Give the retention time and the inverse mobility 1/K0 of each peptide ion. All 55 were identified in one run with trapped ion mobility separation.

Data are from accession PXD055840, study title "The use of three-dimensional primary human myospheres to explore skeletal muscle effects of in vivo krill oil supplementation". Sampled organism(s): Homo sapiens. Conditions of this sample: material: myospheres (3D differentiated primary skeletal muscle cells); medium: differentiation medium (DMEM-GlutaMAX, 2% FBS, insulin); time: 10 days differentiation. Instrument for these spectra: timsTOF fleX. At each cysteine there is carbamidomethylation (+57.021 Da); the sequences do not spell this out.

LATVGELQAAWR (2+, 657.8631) RT 30.9 min; 1/K0 = 0.921
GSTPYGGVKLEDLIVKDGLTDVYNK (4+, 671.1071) RT 34.3 min; 1/K0 = 0.887
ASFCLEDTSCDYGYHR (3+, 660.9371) RT 23.2 min; 1/K0 = 0.860
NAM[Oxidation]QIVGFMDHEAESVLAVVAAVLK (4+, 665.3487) RT 42.2 min; 1/K0 = 0.913
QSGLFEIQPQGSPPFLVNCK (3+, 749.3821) RT 36.5 min; 1/K0 = 0.863
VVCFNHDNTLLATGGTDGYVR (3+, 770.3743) RT 26.6 min; 1/K0 = 1.000
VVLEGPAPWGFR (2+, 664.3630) RT 33.6 min; 1/K0 = 0.931
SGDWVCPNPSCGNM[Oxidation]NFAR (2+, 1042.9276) RT 23.3 min; 1/K0 = 1.123
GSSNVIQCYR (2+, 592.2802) RT 14.6 min; 1/K0 = 0.857
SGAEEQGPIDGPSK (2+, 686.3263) RT 10.0 min; 1/K0 = 0.885
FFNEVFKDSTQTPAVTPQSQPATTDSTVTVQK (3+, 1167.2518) RT 28.8 min; 1/K0 = 1.081
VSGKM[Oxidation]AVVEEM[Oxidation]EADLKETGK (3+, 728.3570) RT 21.9 min; 1/K0 = 0.937
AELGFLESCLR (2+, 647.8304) RT 33.4 min; 1/K0 = 0.950
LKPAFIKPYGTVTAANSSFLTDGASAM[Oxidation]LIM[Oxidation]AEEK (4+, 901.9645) RT 32.9 min; 1/K0 = 0.977
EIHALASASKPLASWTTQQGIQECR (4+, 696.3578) RT 25.9 min; 1/K0 = 0.950
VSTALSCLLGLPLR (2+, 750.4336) RT 41.4 min; 1/K0 = 0.996
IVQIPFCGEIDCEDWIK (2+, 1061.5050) RT 38.6 min; 1/K0 = 1.177
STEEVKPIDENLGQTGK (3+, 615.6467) RT 15.9 min; 1/K0 = 0.862
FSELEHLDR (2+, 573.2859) RT 17.3 min; 1/K0 = 0.868
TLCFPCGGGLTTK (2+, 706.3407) RT 26.5 min; 1/K0 = 0.960
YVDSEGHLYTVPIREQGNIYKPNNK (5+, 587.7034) RT 20.7 min; 1/K0 = 0.900
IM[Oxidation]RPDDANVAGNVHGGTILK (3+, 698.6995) RT 17.4 min; 1/K0 = 0.940
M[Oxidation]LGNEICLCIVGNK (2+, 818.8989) RT 31.0 min; 1/K0 = 1.013
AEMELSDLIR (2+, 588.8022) RT 32.9 min; 1/K0 = 0.898
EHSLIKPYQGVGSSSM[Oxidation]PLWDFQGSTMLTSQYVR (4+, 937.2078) RT 34.6 min; 1/K0 = 0.984
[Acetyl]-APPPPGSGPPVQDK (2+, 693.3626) RT 19.7 min; 1/K0 = 0.932
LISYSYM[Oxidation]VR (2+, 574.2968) RT 21.6 min; 1/K0 = 0.889
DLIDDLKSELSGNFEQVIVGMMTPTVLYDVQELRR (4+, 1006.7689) RT 42.1 min; 1/K0 = 1.143
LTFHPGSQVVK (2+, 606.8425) RT 20.6 min; 1/K0 = 0.862
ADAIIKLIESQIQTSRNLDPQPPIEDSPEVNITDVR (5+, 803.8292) RT 42.0 min; 1/K0 = 1.013
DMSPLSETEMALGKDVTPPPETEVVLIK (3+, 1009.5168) RT 38.9 min; 1/K0 = 1.043
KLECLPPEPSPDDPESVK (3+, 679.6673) RT 20.1 min; 1/K0 = 0.863
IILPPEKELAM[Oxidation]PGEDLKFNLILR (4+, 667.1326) RT 35.7 min; 1/K0 = 0.885
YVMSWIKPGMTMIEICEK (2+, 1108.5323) RT 34.1 min; 1/K0 = 1.179
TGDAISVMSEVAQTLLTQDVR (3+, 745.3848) RT 42.1 min; 1/K0 = 0.950
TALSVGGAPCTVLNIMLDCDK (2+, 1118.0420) RT 41.3 min; 1/K0 = 1.213
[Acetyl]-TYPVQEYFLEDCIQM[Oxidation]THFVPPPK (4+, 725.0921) RT 35.2 min; 1/K0 = 0.931
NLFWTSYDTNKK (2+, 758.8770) RT 25.9 min; 1/K0 = 0.990
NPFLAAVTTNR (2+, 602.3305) RT 27.5 min; 1/K0 = 0.911
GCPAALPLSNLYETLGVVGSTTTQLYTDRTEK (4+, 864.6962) RT 42.0 min; 1/K0 = 1.033
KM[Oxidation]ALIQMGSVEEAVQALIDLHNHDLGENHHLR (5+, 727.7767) RT 38.8 min; 1/K0 = 0.921
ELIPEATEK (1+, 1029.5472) RT 17.5 min; 1/K0 = 1.258
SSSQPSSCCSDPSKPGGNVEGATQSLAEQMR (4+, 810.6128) RT 22.8 min; 1/K0 = 0.998
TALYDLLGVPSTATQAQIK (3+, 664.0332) RT 36.7 min; 1/K0 = 0.947
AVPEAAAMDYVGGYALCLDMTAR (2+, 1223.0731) RT 39.9 min; 1/K0 = 1.269
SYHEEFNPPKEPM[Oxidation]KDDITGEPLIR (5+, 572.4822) RT 22.0 min; 1/K0 = 0.868
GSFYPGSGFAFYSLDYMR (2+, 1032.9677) RT 40.6 min; 1/K0 = 1.157
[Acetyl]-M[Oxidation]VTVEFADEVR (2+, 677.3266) RT 14.3 min; 1/K0 = 0.913
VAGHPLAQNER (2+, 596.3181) RT 6.1 min; 1/K0 = 0.855
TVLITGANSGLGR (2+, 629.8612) RT 22.0 min; 1/K0 = 0.905
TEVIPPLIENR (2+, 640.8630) RT 29.6 min; 1/K0 = 0.902
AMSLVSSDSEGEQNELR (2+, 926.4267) RT 21.8 min; 1/K0 = 1.087
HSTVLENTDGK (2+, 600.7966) RT 6.9 min; 1/K0 = 0.858
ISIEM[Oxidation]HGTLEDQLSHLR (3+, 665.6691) RT 27.1 min; 1/K0 = 0.882
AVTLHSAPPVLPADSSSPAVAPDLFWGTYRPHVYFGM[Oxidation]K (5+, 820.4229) RT 35.1 min; 1/K0 = 1.025